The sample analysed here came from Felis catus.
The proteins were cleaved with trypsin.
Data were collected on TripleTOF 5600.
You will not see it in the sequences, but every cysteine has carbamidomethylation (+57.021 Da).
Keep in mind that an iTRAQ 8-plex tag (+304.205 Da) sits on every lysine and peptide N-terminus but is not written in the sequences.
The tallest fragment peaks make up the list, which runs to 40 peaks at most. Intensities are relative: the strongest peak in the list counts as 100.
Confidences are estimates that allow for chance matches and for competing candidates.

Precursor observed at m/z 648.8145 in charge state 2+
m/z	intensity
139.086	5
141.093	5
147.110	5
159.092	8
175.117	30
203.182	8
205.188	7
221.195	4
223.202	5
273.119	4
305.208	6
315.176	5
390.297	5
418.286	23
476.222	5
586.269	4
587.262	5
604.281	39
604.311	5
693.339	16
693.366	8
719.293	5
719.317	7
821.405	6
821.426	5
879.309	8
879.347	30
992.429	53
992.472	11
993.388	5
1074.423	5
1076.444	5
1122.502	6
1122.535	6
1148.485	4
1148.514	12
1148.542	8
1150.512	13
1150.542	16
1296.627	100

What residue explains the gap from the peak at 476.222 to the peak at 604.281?
Gap 128.059: glutamine (Q), residue mass 128.059.

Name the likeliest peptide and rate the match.
ICDQWDR - 98%

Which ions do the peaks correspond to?
159.092: immonium W, 175.117: y1, 273.119: y2-NH3, 390.297: a1, 476.222: y3, 586.269: y4-H2O, 587.262: y4-NH3, 604.281: y4, 693.366: b3, 719.317: y5, 821.405: b4, 879.347: y6, 1122.535: b6, 1296.627: parent

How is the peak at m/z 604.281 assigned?
m/z 604.281 corresponds to y4, i.e. the last 4 residues (QWDR), charge 1+.

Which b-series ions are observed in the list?
b3, b4 and b6.